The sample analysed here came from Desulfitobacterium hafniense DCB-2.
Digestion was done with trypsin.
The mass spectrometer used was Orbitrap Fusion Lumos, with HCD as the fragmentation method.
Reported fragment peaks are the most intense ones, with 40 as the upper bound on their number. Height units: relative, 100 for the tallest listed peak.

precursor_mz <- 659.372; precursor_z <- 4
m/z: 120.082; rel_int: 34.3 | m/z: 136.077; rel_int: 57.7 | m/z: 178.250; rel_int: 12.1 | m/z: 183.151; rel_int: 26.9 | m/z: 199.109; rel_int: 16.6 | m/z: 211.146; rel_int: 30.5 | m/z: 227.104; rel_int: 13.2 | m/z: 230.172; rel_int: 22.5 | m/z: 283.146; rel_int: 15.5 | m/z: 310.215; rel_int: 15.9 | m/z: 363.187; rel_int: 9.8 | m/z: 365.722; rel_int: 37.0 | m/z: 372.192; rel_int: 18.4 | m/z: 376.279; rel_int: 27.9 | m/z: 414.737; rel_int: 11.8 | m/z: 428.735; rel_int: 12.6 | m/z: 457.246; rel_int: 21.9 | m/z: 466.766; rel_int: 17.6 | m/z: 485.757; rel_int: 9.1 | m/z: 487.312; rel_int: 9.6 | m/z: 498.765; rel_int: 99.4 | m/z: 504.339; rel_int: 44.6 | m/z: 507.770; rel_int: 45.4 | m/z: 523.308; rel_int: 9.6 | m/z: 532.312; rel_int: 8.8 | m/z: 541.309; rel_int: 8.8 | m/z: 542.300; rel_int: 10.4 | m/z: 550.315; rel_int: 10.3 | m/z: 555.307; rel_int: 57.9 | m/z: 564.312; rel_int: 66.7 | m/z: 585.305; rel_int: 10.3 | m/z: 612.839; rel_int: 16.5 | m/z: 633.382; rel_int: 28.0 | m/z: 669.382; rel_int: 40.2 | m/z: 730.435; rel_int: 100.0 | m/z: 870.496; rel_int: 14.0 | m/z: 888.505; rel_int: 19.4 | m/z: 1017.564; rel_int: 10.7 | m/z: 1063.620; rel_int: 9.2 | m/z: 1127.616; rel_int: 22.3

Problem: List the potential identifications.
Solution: (tmt)-M(ox)AHTGIGTLPIVYFGTPEQK(tmt) (prob. 90%); (tmt)-MAH(ox)TGIGTLPIVYFGTPEQK(tmt) (prob. 5%)
Positional isomers that this scan does not fully resolve.

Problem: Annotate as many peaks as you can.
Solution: 376.279 y1; 504.339 y2; 633.382 y3; 730.435 y4; 365.722 y4^2; 888.505 y6; 585.305 b3; 372.192 b5^2; 428.735 b6^2; 457.246 b7^2; 507.770 b8^2; 1127.616 b9; 564.312 b9^2; 612.839 b10^2; 669.382 b11^2; 487.312 y2-NH3; 870.496 y6-H2O; 1017.564 y7-H2O; 363.187 b5-H2O^2; 498.765 b8-H2O^2; 1063.620 b9-CH4SO; 555.307 b9-H2O^2; 183.151 int(LP-CO); 199.109 int(TP); 211.146 int(LP); 227.104 int(PE); 310.215 int(PIV); 120.082 imm(F); 136.077 imm(Y); 230.172 intact tag

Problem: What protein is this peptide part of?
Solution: Acyl-CoA dehydrogenase domain protein (Dhaf_4530, B8FWN3), residues 111 to 130.

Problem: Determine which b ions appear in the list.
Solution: b3, b5, b6, b7, b8, b9, b10 and b11.

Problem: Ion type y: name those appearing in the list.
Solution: y1, y2, y3, y4 and y6.